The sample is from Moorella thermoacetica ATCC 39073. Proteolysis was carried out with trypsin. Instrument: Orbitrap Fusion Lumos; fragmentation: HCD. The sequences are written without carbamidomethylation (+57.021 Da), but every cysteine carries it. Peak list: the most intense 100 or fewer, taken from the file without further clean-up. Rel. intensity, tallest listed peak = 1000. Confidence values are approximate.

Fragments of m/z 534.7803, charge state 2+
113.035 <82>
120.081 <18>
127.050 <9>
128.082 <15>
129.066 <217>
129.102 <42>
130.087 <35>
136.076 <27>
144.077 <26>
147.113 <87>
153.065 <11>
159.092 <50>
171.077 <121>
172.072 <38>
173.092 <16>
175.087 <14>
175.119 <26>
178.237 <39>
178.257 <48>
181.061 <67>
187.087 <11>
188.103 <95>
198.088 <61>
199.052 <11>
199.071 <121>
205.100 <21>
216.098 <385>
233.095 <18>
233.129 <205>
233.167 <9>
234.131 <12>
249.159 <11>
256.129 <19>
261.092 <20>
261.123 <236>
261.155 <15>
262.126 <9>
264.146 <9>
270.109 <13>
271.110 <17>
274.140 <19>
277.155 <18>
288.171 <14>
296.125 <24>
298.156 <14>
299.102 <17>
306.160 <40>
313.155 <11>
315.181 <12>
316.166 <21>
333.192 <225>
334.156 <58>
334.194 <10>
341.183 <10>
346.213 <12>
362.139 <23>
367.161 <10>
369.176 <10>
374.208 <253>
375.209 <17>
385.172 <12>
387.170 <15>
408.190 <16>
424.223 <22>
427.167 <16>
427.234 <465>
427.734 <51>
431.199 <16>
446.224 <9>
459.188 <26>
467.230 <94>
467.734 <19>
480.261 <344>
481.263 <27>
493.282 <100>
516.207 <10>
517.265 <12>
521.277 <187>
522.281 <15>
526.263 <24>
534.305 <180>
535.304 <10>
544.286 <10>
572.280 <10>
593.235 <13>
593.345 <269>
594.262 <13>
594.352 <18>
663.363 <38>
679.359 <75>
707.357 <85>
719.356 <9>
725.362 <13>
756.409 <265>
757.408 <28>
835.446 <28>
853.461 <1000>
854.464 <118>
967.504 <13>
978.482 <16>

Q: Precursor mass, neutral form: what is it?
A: 1067.546 Da; that is (m/z − 1.00728) times 2.

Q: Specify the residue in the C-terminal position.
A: Lysine, symbol K.

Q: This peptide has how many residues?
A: 8 amino acid residues.

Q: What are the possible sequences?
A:
  TNPYIFWK (near certain, 99%)

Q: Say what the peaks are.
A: 147.113 (y1) | 333.192 (y2) | 480.261 (y3) | 593.345 (y4) | 756.409 (y5) | 853.461 (y6) | 427.234 (y6++) | 967.504 (y7) | 216.098 (b2) | 129.102 (y1-H2O) | 130.087 (y1-NH3) | 315.181 (y2-H2O) | 316.166 (y2-NH3) | 198.088 (b2-H2O) | 199.071 (b2-NH3) | 296.125 (b3-NH3) | 459.188 (b4-NH3) | 188.103 (a2) | 526.263 (precursor-NH3++) | 233.129 (internal-PY-CO) | 249.159 (internal-YI-CO) | 261.123 (internal-PY) | 277.155 (internal-YI) | 306.160 (internal-FW-CO) | 334.156 (internal-FW) | 374.208 (internal-PYI) | 424.223 (internal-YIF) | 521.277 (internal-PYIF) | 707.357 (internal-PYIFW) | 120.081 (imm F) | 136.076 (imm Y) | 159.092 (imm W) | 234.131 (internal-PY-CO M+1) | 262.126 (internal-PY M+1) | 334.194 (y2 M+1) | 375.209 (internal-PYI M+1) | 427.734 (y6++ M+1) | 481.263 (y3 M+1) | 522.281 (internal-PYIF M+1) | 594.352 (y4 M+1) | 757.408 (y5 M+1) | 854.464 (y6 M+1)

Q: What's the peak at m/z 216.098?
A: The peak at m/z 216.098 is the ion b2, which here means the first 2 residues (TN), charge 1+.

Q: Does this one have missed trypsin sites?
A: Missed sites: 0.

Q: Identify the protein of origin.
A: Dissimilatory sulfite reductase alpha subunit (Moth_1601, Q2RI32), residues 444 to 451; the same sequence is also encoded elsewhere (other genes: 1).

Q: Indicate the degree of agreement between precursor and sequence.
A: Calculation gives m/z 534.7793, hence an error of +1.9 ppm.